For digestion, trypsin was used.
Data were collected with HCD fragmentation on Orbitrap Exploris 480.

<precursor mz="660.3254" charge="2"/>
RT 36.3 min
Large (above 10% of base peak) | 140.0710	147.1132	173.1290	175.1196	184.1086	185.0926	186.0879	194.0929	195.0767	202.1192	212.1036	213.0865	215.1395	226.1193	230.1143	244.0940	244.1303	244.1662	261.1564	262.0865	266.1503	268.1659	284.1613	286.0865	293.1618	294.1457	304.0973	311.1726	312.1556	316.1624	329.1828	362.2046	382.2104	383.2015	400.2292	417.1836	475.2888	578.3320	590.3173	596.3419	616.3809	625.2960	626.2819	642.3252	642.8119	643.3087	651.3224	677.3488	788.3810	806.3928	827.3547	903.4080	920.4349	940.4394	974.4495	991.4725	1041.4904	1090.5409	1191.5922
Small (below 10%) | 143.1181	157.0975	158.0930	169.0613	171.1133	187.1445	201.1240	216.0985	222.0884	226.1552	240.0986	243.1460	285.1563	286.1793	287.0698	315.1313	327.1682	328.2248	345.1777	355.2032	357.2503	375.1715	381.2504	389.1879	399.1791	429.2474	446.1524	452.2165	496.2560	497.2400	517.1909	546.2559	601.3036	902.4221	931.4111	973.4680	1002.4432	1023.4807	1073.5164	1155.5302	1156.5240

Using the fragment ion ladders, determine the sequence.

The precursor has m/z 660.3254 and charge 2+, which gives a neutral mass of 1318.636 Da.

From the C-terminus, the y series, with water plus one proton (19.018) as its origin:
y1 147.1132: +128.0954 = K
y2 261.1564: +114.0432 = N
y3 362.2046: +101.0482 = T
y4 475.2888: +113.0842 = L/I
y5 590.3173: +115.0285 = D
y6 677.3488: +87.0315 = S
y7 806.3928: +129.0440 = E
y8 920.4349: +114.0421 = N
y9 991.4725: +71.0376 = A
y10 1090.5409: +99.0684 = V
y11 1191.5922: +101.0513 = T
Gap from the last y ion to MH+: 128.05 = Q

b ladder, starting at 1.007 for a proton, read from the N-terminus:
b2 230.1143: +229.1070 = a gap that may be Q + T (this step gives no order)
b3 329.1828: +99.0685 = V
b ion 643.3087: +314.1259 = a gap that may be Q + W (this step gives no order)

The match is QTVANESDLTNK (calculated mass 1318.636 Da). The steps do not tell L from I, so the letters chosen there are not shown by the ladders.

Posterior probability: 99%
Peak identities: y9+ (991.4725), y8+ (920.4349), precursor-H2O++ (651.3224), b2-H2O+ (212.1036), y10+ (1090.5409), y3+ (362.2046), y6+ (677.3488), y2+ (261.1564), b2+ (230.1143), y7+ (806.3928), b8-H2O+ (827.3547), b3-H2O+ (311.1726), y4+ (475.2888), y1+ (147.1132), b3-NH3+ (312.1556), a2+ (202.1192), y9-NH3+ (974.4495), b6+ (643.3087), y8-NH3+ (903.4080), y5+ (590.3173), int(TV-CO) (173.1290), b9-H2O+ (940.4394), b4-H2O+ (382.2104), y2-NH3+ (244.1303), int(LT) (215.1395), b2-NH3+ (213.0865), int(AN) (186.0879), b6-NH3+ (626.2819), b3+ (329.1828), y7-H2O+ (788.3810), b6-H2O+ (625.2960), int(NE) (244.0940), y11+ (1191.5922), b10-H2O+ (1041.4904), int(TV) (201.1240), b11-NH3+ (1156.5240), int(VAN) (285.1563), int(AN-CO) (158.0930), int(NESD) (446.1524), y9-H2O+ (973.4680), int(TN) (216.0985), b5-NH3+ (497.2400), int(VA) (171.1133), b5-H2O+ (496.2560), y3-NH3+ (345.1777), b11-H2O+ (1155.5302), int(VA-CO) (143.1181), int(LT-CO) (187.1445), int(ANE) (315.1313), y2-H2O+ (243.1460), y8-H2O+ (902.4221), y10-NH3+ (1073.5164)